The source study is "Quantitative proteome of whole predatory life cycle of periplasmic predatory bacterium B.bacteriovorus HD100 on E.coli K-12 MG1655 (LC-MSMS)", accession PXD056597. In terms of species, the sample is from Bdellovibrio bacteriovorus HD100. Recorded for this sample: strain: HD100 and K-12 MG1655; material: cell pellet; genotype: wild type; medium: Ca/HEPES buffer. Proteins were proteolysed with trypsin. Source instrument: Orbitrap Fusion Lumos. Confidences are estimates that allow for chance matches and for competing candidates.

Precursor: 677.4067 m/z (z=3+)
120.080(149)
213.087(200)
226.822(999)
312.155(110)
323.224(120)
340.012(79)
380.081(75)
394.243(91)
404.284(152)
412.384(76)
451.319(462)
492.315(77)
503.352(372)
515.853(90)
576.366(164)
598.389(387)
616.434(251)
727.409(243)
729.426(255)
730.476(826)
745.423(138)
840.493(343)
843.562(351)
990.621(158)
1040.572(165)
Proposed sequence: (tmtpro)-VVLNIFPDVMFK(tmtpro)
Match confidence: very high
Modifications: a TMTpro tag on the N-terminus and a TMTpro tag on K12
Calculated mass: 2029.1931 Da
Precursor error: +2.5 ppm
Share of listed intensity explained: 61%
Cleavages seen: 9 of 11
Protein: VOC domain-containing protein (Bd3673, Q6MH83)
Protein positions: 47-58
Species: Bdellovibrio bacteriovorus
Annotated peaks: 120.08 -> Imm-F | 213.09 -> int(PD) | 312.16 -> int(PDV) | 404.28 -> b1 | 451.32 -> y1 | 503.35 -> b2 | 598.39 -> y2 | 616.43 -> b3 | 729.43 -> y3 | 730.48 -> b4 | 843.56 -> b5 | 990.62 -> b6 | 1040.57 -> y6